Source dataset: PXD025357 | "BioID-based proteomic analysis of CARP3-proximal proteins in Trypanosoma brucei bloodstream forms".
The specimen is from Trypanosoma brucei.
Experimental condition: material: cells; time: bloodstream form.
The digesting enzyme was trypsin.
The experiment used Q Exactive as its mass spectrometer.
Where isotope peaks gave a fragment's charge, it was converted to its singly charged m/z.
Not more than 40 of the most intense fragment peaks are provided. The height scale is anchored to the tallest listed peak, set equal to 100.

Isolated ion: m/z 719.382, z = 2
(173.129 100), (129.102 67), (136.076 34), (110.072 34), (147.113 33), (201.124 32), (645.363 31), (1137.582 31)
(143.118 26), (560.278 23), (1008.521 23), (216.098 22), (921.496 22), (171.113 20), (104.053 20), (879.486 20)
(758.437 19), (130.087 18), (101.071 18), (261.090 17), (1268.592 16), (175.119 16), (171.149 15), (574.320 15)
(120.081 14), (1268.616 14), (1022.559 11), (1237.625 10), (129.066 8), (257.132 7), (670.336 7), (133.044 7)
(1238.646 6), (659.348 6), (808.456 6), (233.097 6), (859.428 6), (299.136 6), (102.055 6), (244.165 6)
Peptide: TVSQTYLAAQVEK
How sure: 99%
Monoisotopic mass: 1436.7511 Da; Bonds covered: 7 of 12; Protein match: Dynein heavy chain, putative (Tb07.29K4.310, Q57VT8); Neutral mass: 1436.749 Da; Stretches of unproven order: T1-V2, S3-Q4, A9-E12
Peak labels: imm(Q) = 101.071 | imm(E) = 102.055 | y1-18 = 129.102 | y1-17 = 130.087 | imm(Y) = 136.076 | y1 = 147.113 | a2 = 173.129 | b2 = 201.124 | internal SQ = 216.098 | y5 = 574.320 | y6 = 645.363 | y7 = 758.437 | y8 = 921.496 | y9 = 1022.559 | y11 = 1237.625